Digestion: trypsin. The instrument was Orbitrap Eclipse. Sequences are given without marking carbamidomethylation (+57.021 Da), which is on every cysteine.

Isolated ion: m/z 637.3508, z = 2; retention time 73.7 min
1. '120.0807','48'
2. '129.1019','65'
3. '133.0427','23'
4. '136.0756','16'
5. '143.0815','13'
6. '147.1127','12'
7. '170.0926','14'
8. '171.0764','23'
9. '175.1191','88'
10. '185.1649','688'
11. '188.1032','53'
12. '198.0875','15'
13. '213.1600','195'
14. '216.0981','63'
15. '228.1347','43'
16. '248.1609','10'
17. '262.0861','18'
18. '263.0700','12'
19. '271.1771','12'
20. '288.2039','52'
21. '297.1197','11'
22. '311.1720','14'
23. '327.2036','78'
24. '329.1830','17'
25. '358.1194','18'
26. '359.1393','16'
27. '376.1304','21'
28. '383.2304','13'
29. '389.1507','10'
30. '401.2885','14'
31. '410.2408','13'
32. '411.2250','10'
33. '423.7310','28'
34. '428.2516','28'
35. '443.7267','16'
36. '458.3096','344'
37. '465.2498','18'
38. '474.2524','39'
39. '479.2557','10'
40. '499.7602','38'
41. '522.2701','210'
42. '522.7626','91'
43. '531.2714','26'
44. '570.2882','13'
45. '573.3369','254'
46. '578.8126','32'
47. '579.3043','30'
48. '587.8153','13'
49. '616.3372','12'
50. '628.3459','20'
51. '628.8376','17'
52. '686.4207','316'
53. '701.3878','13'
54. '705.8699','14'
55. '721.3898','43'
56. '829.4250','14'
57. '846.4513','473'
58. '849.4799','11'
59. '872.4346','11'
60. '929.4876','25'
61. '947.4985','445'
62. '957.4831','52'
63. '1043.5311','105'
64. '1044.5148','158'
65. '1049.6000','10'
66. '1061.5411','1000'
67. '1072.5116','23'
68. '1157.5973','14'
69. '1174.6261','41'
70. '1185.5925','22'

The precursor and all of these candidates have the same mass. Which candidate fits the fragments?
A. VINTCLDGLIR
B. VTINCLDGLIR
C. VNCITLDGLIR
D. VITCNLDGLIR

Chosen: A (VINTCLDGLIR). Looking at matched b and y ions, we get 17 for A, 11 for B, 8 for C and 11 for D.

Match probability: 0.99
Fragment ions: 175.1191 [y1] | 288.2039 [y2] | 401.2885 [y3] | 458.3096 [y4] | 573.3369 [y5] | 686.4207 [y6] | 846.4513 [y7] | 423.7310 [y7²⁺] | 947.4985 [y8] | 474.2524 [y8²⁺] | 1061.5411 [y9] | 531.2714 [y9²⁺] | 1174.6261 [y10] | 587.8153 [y10²⁺] | 213.1600 [b2] | 327.2036 [b3] | 428.2516 [b4] | 271.1771 [y2-NH3] | 829.4250 [y7-NH3] | 929.4876 [y8-H2O] | 465.2498 [y8-H2O²⁺] | 1043.5311 [y9-H2O] | 1044.5148 [y9-NH3] | 522.2701 [y9-H2O²⁺] | 522.7626 [y9-NH3²⁺] | 1157.5973 [y10-NH3] | 578.8126 [y10-H2O²⁺] | 579.3043 [y10-NH3²⁺] | 410.2408 [b4-H2O] | 411.2250 [b4-NH3] | 185.1649 [a2] | 628.3459 [parent-H2O²⁺] | 628.8376 [parent-NH3²⁺] | 188.1032 [internal-NT-CO] | 198.0875 [internal-NT-H2O] | 216.0981 [internal-NT] | 228.1347 [internal-IN] | 262.0861 [internal-TC] | 311.1720 [internal-INT-H2O] | 329.1830 [internal-INT] | 358.1194 [internal-NTC-H2O] | 376.1304 [internal-NTC] | 389.1507 [internal-CLD] | 133.0427 [immonium C(cam)]